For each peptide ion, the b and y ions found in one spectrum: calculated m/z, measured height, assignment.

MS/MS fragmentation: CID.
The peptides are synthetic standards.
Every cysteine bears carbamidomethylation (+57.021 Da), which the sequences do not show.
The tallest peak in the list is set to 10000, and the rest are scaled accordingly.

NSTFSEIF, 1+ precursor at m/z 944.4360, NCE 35
450.198 <400> [b4]
495.245 <300> [y4]
537.230 <200> [b5]
642.313 <500> [y5]
666.273 <3000> [b6]
743.361 <7402> [y6]
779.357 <10000> [b7]

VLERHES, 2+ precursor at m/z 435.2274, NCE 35
213.160 <1400> [b2]
235.092 <300> [y2]
318.185 <900> [b5++]
329.151 <600> [y5++]
342.202 <400> [b3]
372.151 <300> [y3]
382.706 <10000> [b6++]
385.693 <3101> [y6++]
498.303 <500> [b4]
528.253 <1400> [y4]
635.362 <2900> [b5]
657.295 <5000> [y5]
770.379 <800> [y6]

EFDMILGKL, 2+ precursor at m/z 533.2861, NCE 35
260.197 <700> [y2]
277.118 <300> [b2]
317.218 <7100> [y3]
392.145 <100> [b3]
430.302 <10000> [y4]
467.739 <2000> [b8++]
468.765 <100> [y8++]
523.186 <200> [b4]
543.386 <2100> [y5]
636.270 <1000> [b5]
674.427 <500> [y6]
749.354 <1200> [b6]
789.454 <1200> [y7]
806.375 <400> [b7]
934.470 <1400> [b8]

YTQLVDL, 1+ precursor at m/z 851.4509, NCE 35
265.118 <100> [b2]
346.197 <200> [y3]
393.177 <1400> [b3]
459.281 <600> [y4]
506.261 <3201> [b4]
587.340 <3501> [y5]
605.329 <10000> [b5]
688.388 <300> [y6]
720.356 <4299> [b6]